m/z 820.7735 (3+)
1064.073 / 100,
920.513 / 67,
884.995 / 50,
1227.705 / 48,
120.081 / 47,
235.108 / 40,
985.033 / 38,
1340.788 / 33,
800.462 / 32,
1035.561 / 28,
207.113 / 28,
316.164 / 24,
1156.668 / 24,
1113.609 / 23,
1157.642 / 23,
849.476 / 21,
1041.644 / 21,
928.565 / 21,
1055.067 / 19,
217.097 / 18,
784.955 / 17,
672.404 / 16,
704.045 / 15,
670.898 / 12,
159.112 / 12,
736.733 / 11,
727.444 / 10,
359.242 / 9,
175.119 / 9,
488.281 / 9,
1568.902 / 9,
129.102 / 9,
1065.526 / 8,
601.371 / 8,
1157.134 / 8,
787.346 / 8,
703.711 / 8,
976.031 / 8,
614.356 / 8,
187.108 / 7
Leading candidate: FSVGTEAAEDIIADLKQALEAIR
Reliability: 0.99
Modified residues: none
Chemical formula: C108H178N28O37
Error: +3.2 ppm
Explained intensity: 90%
Bond coverage: 20 of 22
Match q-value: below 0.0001
Protein match: O-acetylhomoserine/O-acetylserine sulfhydrylase (Amuc_0790, B2UQ89)
Protein positions: 411-433
Neutral mass: 2459.299 Da
Order taken from the database: F1-S2, A21-I22
Ion assignments: 120.081 is Imm-F | 159.112 is internal SV-CO | 175.119 is y1 | 187.108 is internal SV | 207.113 is a2 | 217.097 is b2-H2O | 235.108 is b2 | 316.164 is b3-H2O | 359.242 is y3 | 488.281 is y4 | 601.371 is y5 | 614.356 is y11(2+) | 670.898 is y12(2+) | 672.404 is y6 | 727.444 is y13(2+) | 784.955 is y14(2+) | 800.462 is y7 | 849.476 is y15(2+) | 884.995 is y16(2+) | 920.513 is y17(2+) | 928.565 is y8 | 976.031 is y18-H2O(2+) | 985.033 is y18(2+) | 1035.561 is y19(2+) | 1041.644 is y9 | 1055.067 is y20-H2O(2+) | 1064.073 is y20(2+) | 1113.609 is y21(2+) | 1156.668 is y10 | 1227.705 is y11 | 1340.788 is y12 | 1568.902 is y14

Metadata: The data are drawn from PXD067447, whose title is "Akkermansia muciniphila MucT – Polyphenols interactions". In terms of species, the sample is from Akkermansia muciniphila ATCC BAA-835. Sample conditions: strain: MucT (ATCC BAA-835); material: cells; medium: basal medium; treatment: vehicle control; time: 21 h. The digesting enzyme was trypsin. Data were collected with HCD fragmentation on Orbitrap Exploris 480.